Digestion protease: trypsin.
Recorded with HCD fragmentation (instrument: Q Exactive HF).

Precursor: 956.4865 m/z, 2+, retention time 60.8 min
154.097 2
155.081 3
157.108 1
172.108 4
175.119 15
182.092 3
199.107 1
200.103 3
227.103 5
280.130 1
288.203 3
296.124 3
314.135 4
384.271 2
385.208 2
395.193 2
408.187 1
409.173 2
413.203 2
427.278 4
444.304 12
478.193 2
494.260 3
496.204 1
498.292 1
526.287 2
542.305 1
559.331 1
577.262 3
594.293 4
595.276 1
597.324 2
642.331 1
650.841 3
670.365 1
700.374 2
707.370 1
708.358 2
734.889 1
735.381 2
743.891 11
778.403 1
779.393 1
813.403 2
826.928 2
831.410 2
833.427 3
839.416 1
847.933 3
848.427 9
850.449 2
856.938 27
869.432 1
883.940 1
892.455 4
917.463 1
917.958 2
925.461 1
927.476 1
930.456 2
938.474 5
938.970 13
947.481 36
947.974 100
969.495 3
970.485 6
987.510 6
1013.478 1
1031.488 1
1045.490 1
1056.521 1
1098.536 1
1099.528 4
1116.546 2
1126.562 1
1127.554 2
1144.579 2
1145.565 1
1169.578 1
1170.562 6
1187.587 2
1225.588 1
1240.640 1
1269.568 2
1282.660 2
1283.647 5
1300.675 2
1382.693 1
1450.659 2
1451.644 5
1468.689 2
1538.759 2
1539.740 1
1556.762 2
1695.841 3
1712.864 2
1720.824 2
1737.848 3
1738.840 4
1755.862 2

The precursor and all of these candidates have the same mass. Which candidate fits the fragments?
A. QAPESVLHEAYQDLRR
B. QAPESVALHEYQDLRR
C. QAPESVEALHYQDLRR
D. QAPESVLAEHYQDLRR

Answer: D
The matched b and y ions number 18 for A, 17 for B, 18 for C and 20 for D.

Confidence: high
Peak annotations:
- y1-H2O, 157.108
- a2, 172.108
- y1, 175.119
- b2-H2O, 182.092
- int. PE-CO, 199.107
- b2, 200.103
- int. PE, 227.103
- b3-NH3, 280.130
- int. PES-H2O, 296.124
- int. PES, 314.135
- b4-H2O, 408.187
- b4-NH3, 409.173
- int. PESV, 413.203
- y3-NH3, 427.278
- y3, 444.304
- b5-NH3, 496.204
- int. PESVL, 526.287
- y4-NH3, 542.305
- y4, 559.331
- y9++, 594.293
- b6-NH3, 595.276
- int. PESVLA, 597.324
- y10-NH3++, 642.331
- y10++, 650.841
- y5-NH3, 670.365
- y11++, 700.374
- b7-H2O, 707.370
- b7-NH3, 708.358
- y12-H2O++, 734.889
- y12-NH3++, 735.381
- y12++, 743.891
- b8-H2O, 778.403
- b8-NH3, 779.393
- y6-NH3, 833.427
- y14-H2O++, 847.933
- y14-NH3++, 848.427
- y6, 850.449
- y14++, 856.938
- b15++, 869.432
- y15-NH3++, 883.940
- y15++, 892.455
- b9, 925.461
- p-H2O++, 947.481
- p-NH3++, 947.974
- y7-H2O, 969.495
- y7-NH3, 970.485
- y7, 987.510
- b10-NH3, 1045.490
- y8-H2O, 1098.536
- y8-NH3, 1099.528
- y8, 1116.546
- y9-H2O, 1169.578
- y9-NH3, 1170.562
- y9, 1187.587
- b11, 1225.588
- y10-H2O, 1282.660
- y10-NH3, 1283.647
- y10, 1300.675
- b13-H2O, 1450.659
- b13-NH3, 1451.644
- y14-NH3, 1695.841
- y14, 1712.864
- b15-NH3, 1720.824
- b15, 1737.848
- b15 isotope, 1738.840